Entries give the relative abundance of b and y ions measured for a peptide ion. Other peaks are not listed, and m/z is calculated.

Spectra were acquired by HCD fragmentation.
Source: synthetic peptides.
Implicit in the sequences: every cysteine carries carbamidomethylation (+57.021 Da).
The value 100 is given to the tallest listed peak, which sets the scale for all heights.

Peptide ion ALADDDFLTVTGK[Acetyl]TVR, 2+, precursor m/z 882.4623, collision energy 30
175.119: 6.0 y1
185.128: 25.0 b2
256.166: 6.0 b3
274.187: 4.0 y2
371.193: 4.0 b4
375.235: 11.0 y3
486.219: 4.0 b5
545.341: 4.0 y4
601.246: 7.0 b6
602.362: 30.0 y5
703.410: 59.0 y6
748.315: 10.0 b7
802.478: 43.0 y7
861.399: 3.0 b8
903.526: 100.0 y8
962.447: 2.0 b9
1016.610: 58.0 y9
1163.678: 24.0 y10
1278.705: 14.0 y11
1393.732: 11.0 y12
1490.737: 1.0 b14
1508.759: 11.0 y13
1579.796: 7.0 y14

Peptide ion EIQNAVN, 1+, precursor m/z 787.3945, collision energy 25
133.061: 5.0 y1
417.209: 8.0 y4
485.235: 7.0 b4
545.268: 13.0 y5
556.273: 91.0 b5
655.341: 100.0 b6

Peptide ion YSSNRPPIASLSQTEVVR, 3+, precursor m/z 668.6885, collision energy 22
175.119: 11.0 y1
251.103: 16.0 b2
274.187: 7.0 y2
353.169: 2.0 b6++
366.206: 6.0 y6++
373.256: 7.0 y3
401.696: 5.0 b7++
409.722: 15.0 y7++
458.238: 16.0 b8++
466.264: 8.0 y8++
493.756: 22.0 b9++
502.298: 17.0 y4
509.780: 9.0 y9++
537.272: 31.0 b10++
545.299: 5.0 y10++
593.814: 34.0 b11++
603.346: 47.0 y5
608.279: 9.0 b5
637.330: 32.0 b12++
698.893: 11.0 y13++
701.360: 18.0 b13++
731.405: 41.0 y6
751.884: 12.0 b14++
776.944: 2.0 y14++
816.405: 8.0 b15++
818.437: 100.0 y7
833.965: 7.0 y15++
865.939: 4.0 b16++
877.481: 65.0 y16++
915.468: 17.0 b8
920.997: 28.0 y17++
931.521: 12.0 y8
986.505: 19.0 b9
1018.553: 18.0 y9
1073.537: 17.0 b10
1089.590: 15.0 y10
1186.621: 13.0 b11
1273.654: 5.0 b12

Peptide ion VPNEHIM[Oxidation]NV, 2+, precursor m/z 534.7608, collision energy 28
118.086: 2.0 y1
197.128: 7.0 b2
232.129: 16.0 y2
345.682: 2.0 b6++
379.165: 12.0 y3
419.200: 13.0 b7++
440.214: 2.0 b4
476.221: 23.0 b8++
485.227: 100.0 y8++
492.249: 4.0 y4
577.273: 9.0 b5
629.308: 3.0 y5
690.357: 13.0 b6
758.350: 2.0 y6
837.392: 17.0 b7
872.393: 17.0 y7
951.435: 5.0 b8
969.446: 30.0 y8

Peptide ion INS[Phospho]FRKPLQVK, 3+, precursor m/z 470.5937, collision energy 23
147.113: 9.0 y1
228.134: 13.0 b2
244.166: 2.0 y4++
246.181: 2.0 y2
292.692: 9.0 y5++
349.655: 2.0 b5++
395.133: 4.0 b3
413.702: 22.0 b6++
434.790: 3.0 y7++
462.229: 8.0 b7++
487.324: 2.0 y4
508.324: 18.0 y8++
584.377: 23.0 y5
591.823: 49.0 y9++
632.334: 9.0 b10++
648.845: 100.0 y10++

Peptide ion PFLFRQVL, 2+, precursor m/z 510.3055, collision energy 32
132.102: 4.0 y1
231.170: 1.0 y2
245.128: 33.0 b2
331.195: 2.0 b5++
358.213: 5.0 b3
395.224: 14.0 b6++
444.758: 3.0 b7++
515.330: 8.0 y4
661.382: 4.0 b5
662.398: 45.0 y5
775.482: 100.0 y6
789.441: 9.0 b6
888.509: 4.0 b7
922.551: 73.0 y7

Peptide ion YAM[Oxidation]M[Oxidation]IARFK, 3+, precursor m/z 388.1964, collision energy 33
147.113: 59.1 y1
235.108: 13.6 b2
294.181: 13.6 y2
382.143: 9.1 b3
391.223: 18.2 y6++
450.282: 22.7 y3
464.741: 13.6 y7++
500.259: 13.6 y8++
521.319: 100.0 y4
634.404: 86.4 y5
781.439: 36.4 y6

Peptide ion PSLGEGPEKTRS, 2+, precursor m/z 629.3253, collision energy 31
185.092: 53.0 b2
262.151: 6.0 y2
298.176: 17.0 b3
355.198: 15.0 b4
363.199: 13.0 y3
387.709: 7.0 y7++
452.230: 5.0 y8++
480.741: 28.0 y9++
484.240: 29.0 b5
491.294: 15.0 y4
537.283: 100.0 y10++
541.262: 4.0 b6
576.804: 27.0 b11++
580.799: 89.0 y11++
717.389: 35.0 y6
767.357: 5.0 b8
774.410: 99.0 y7
895.452: 5.0 b9
903.453: 28.0 y8
960.474: 97.0 y9
1073.559: 34.0 y10
1160.591: 30.0 y11

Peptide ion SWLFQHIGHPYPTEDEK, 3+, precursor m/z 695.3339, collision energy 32
147.113: 13.0 y1
274.119: 100.0 b2
276.155: 27.0 y2
359.666: 1.0 y6++
387.203: 17.0 b3
391.182: 8.0 y3
441.198: 2.0 y7++
489.724: 9.0 y8++
520.225: 4.0 y4
534.271: 3.0 b4
553.780: 4.0 b9++
558.254: 2.0 y9++
586.765: 2.0 y10++
602.307: 1.0 b10++
621.273: 4.0 y5
643.307: 5.0 y11++
683.838: 2.0 b11++
711.836: 23.0 y12++
718.325: 65.0 y6
775.865: 8.0 y13++
799.389: 6.0 b6
849.400: 40.0 y14++
881.389: 11.0 y7
904.923: 6.0 b15++
905.942: 43.0 y15++
912.473: 4.0 b7
969.494: 6.0 b8
978.441: 42.0 y8
1106.553: 9.0 b9
1115.500: 5.0 y9
1172.522: 17.0 y10
1285.606: 6.0 y11
1366.669: 3.0 b11
1422.665: 7.0 y12

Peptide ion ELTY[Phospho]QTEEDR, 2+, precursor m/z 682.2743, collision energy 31
175.119: 27.0 y1
243.134: 20.0 b2
290.146: 31.0 y2
344.182: 5.0 b3
419.188: 38.0 y3
548.231: 44.0 y4
561.211: 72.0 y8++
587.211: 1.0 b4
617.753: 10.0 y9++
649.279: 100.0 y5
777.337: 92.0 y6
1020.367: 73.0 y7
1121.415: 77.0 y8

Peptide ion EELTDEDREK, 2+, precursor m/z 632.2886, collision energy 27
147.113: 10.0 y1
259.092: 78.0 b2
276.155: 2.0 y2
372.177: 17.0 b3
396.180: 4.0 y6++
432.257: 29.0 y3
446.704: 23.0 y7++
473.224: 7.0 b4
503.246: 83.0 y8++
547.283: 19.0 y4
567.767: 26.0 y9++
588.251: 8.0 b5
676.326: 38.0 y5
717.294: 2.0 b6
791.353: 55.0 y6
832.321: 6.0 b7
892.401: 100.0 y7
988.422: 7.0 b8
1005.485: 49.0 y8
1117.464: 12.0 b9